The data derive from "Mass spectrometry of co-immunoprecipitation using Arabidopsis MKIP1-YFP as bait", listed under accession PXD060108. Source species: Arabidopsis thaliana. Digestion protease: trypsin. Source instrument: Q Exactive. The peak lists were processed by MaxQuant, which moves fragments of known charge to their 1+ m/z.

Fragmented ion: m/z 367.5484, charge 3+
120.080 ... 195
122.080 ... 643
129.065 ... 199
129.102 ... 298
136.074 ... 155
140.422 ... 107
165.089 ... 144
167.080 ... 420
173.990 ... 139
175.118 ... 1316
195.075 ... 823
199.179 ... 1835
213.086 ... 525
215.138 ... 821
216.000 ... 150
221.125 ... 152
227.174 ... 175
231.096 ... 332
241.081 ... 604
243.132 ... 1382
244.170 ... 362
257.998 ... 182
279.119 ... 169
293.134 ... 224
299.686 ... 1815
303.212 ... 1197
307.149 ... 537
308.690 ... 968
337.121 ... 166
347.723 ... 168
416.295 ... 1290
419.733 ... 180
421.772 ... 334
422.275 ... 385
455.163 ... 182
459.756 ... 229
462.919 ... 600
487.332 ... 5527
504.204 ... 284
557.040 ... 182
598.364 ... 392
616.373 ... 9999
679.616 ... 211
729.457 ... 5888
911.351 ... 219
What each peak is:
175.12,y1
303.21,y2
416.30,y3
487.33,y4
244.17,y4^2+
616.37,y5
308.69,y5^2+
729.46,y6
421.77,y7^2+
598.36,y5-H2O
299.69,y5-H2O^2+
241.08,b2-H2O
231.10,a2
199.18,internal LL-CO
215.14,internal EL-CO
227.17,internal LL
243.13,internal EL
Candidate peptides:
#1 EELLEALKR, confident
PTMs: none
Calculated mass: 1099.6237 Da
Mass error: -0.3 ppm
Explained intensity: 81%
Cleavages seen: 7 of 8
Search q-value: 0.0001
Neutral mass: 1099.623 Da